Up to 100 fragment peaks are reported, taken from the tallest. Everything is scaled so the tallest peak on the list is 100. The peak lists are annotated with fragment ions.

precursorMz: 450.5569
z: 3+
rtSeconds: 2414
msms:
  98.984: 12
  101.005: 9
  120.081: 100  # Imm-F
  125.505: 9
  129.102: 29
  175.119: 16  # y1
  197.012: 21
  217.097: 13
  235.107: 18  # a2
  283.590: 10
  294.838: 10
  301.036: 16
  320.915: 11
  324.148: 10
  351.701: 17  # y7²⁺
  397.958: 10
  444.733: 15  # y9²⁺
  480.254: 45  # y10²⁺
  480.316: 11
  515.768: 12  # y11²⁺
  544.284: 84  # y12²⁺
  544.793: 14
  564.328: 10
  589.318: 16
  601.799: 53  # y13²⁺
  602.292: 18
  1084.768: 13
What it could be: {"FDGAAGEAGRGSVR": "high"}
Precursor error: +0.4 ppm
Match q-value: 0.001
Measured neutral mass: 1348.649 Da

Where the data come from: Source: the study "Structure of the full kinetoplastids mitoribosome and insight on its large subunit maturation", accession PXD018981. Species in the dataset: Leishmania tarentolae and Trypanosoma cruzi cruzi. Proteolysis was carried out with trypsin. The spectra were recorded on Q Exactive.